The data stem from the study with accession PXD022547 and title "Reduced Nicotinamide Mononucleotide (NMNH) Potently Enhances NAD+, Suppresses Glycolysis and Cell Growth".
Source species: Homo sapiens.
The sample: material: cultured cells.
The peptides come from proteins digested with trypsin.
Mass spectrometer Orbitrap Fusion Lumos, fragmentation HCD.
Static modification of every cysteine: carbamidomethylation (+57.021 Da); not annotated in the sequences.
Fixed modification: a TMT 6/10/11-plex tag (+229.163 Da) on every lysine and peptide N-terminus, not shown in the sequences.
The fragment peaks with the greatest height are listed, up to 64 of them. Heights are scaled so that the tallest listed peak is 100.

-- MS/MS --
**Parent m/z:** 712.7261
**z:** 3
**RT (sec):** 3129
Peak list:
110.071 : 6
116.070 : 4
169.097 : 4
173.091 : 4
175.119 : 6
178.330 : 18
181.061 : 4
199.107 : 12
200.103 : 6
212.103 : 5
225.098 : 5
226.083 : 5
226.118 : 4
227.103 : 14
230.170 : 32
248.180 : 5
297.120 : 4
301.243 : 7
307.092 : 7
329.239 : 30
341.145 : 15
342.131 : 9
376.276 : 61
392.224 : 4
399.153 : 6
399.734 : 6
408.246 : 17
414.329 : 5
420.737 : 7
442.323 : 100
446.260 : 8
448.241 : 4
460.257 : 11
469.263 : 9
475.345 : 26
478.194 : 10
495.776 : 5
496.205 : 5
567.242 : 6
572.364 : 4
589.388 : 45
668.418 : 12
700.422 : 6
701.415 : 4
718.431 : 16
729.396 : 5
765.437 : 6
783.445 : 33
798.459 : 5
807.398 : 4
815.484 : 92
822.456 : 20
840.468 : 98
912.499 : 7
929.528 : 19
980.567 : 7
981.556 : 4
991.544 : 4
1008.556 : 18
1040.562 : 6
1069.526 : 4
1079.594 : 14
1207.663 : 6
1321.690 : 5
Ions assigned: b2+ at 442.32, b6+ at 840.47, y5+ at 815.48, y1+ at 376.28, y3+ at 589.39, b5+ at 783.45, tag ion at 230.17, b1+ at 329.24, y2+ at 475.35, b6-H2O+ at 822.46, y6+ at 929.53, b8+ at 1008.56, y5++ at 408.25, y4+ at 718.43, internal NPE at 341.15, internal PE at 227.10, b9+ at 1079.59, b4+ at 668.42, internal PE-CO at 199.11, internal PED at 342.13, y6-NH3+ at 912.50, a1+ at 301.24, a8+ at 980.57, internal PEDGPA at 567.24, y4-H2O+ at 700.42, b10+ at 1207.66, b5-H2O+ at 765.44, internal PEDG at 399.15, internal AQ at 200.10, y5-NH3++ at 399.73, y7-NH3+ at 1040.56, internal PEDGP at 496.21, y5-NH3+ at 798.46, a2+ at 414.33, internal NP at 212.10, b11+ at 1321.69, internal GPA at 226.12, internal PA at 169.10, y3-NH3+ at 572.36
Peptide call: VIPEDGPAAQNPENVK, probability 99%
Calculated mass: 2135.1628 Da; Backbone bonds with an ion: 13 of 15; Protein match: 2-oxoglutarate dehydrogenase complex component E1 (OGDH, Q02218); Neutral mass: 2135.156 Da